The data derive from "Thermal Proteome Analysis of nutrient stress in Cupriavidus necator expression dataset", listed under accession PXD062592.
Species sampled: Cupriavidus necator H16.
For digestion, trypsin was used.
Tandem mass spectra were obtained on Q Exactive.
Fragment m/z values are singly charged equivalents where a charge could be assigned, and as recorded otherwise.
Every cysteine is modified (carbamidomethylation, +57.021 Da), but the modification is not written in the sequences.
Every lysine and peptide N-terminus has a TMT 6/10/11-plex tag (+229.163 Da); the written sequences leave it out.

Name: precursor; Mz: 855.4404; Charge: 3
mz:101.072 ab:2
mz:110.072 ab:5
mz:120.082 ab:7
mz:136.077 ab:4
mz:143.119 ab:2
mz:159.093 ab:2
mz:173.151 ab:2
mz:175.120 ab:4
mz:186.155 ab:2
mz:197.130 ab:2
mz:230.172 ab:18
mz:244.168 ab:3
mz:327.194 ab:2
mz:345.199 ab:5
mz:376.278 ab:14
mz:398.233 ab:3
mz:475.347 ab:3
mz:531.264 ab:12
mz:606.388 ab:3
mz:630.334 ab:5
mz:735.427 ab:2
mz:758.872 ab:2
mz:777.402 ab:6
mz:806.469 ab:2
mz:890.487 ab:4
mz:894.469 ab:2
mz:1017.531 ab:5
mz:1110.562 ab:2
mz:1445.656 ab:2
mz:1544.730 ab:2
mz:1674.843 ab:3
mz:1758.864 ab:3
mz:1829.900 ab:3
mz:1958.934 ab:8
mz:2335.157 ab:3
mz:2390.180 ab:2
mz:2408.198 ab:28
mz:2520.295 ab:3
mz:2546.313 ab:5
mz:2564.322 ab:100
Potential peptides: unknown
Observed mass: 2563.299 Da